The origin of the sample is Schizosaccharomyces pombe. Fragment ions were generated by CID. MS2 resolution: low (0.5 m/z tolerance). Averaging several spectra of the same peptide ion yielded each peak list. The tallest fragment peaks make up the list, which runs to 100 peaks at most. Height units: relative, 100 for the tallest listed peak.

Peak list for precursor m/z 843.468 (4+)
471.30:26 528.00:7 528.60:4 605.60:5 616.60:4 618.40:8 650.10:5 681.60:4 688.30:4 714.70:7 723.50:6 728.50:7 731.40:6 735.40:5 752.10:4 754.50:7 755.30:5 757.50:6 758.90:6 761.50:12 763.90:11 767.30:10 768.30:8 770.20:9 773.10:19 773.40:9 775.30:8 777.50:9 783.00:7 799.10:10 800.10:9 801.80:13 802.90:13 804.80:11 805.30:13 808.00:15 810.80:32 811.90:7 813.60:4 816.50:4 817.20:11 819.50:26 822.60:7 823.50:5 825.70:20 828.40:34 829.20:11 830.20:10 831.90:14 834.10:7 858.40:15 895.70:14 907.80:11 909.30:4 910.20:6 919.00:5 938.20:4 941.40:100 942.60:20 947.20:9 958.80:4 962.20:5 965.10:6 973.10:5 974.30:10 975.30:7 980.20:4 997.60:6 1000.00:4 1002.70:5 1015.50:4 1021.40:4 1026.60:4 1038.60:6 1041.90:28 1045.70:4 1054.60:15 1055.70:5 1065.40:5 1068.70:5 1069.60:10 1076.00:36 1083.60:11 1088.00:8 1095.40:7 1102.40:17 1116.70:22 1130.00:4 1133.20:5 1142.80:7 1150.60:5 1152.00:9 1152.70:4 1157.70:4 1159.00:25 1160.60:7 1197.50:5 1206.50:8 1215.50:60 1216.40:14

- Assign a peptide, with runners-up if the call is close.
  AFEVLKPVLAAGGDSTVYEQQIIPLLEQLTK (confidence 99%)

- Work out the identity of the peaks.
  y4-18 or y8^2+ 471.30; y5 618.40; b6 688.30; y6 731.40; b17-18^2+ 819.50; b17^2+ 828.40; y8 941.40; y8 isotope 942.60; b9 997.60; y9 1054.60; y9 isotope 1055.70; b10 1068.70; y19^2+ 1088.00; y20^2+ 1116.70; y21^2+ 1152.00; b22^2+ 1159.00; b23^2+ 1215.50

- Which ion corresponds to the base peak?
  mz=941.40; ion=y8; description=the last 8 residues (PLLEQLTK), charge 1+

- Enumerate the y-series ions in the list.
  y5, y6, y8, y9, y19, y20 and y21.

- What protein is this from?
  Protein phosphatase PP2A regulatory subunit A (paa1, Q9UT08), residues 541 to 571.